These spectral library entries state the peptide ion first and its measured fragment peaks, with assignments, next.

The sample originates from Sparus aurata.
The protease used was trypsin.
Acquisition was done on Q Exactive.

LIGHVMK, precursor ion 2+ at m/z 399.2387
56.0500: 6.0
60.0449: 2.6
60.0561: 2.3
70.0655: 25.0
72.0811: 20.5 immonium V
74.0604: 15.7
84.0446: 12.7
84.0810: 16.9 immonium K-NH3
86.0966: 100.0 immonium L/I
87.0555: 3.1
88.0394: 2.4
101.0709: 7.1
102.0549: 4.6
104.0527: 6.9 immonium M
110.0711: 19.5 immonium H
112.0867: 2.3
120.0804: 11.6
129.1017: 15.0 y1-H2O
130.0857: 8.7 y1-NH3
130.0968: 2.0
136.0750: 42.0
147.1121: 13.8 y1
158.0916: 3.3
166.0602: 2.2
171.1119: 3.0
173.1276: 2.3
175.1181: 12.1
185.1639: 4.0
192.1008: 2.4
193.0962: 3.0
195.0866: 8.6
199.1067: 3.1
199.1795: 20.7 a2
207.1118: 2.8
227.1014: 5.4
227.1742: 3.0 b2
228.1330: 3.9
233.0908: 6.7
237.1221: 38.0
249.1581: 2.3
251.1013: 8.1
251.1489: 3.5
260.6408: 2.5
265.1168: 3.8
279.0961: 2.6
289.1316: 2.6
294.1542: 10.2 internal GHV
294.1796: 9.6
306.1578: 2.3
308.1702: 2.8 internal IGH
343.1738: 3.0
347.6686: 2.9
377.2204: 2.4 y3
403.1740: 2.1
420.1999: 8.0
425.1945: 2.2 internal GHVM
466.2384: 4.8
520.2740: 8.4
533.2836: 21.4
569.3016: 3.6
571.2992: 10.0 y5
597.2775: 4.4
684.3812: 2.8 y6
696.3461: 2.9
Confidence in the match: good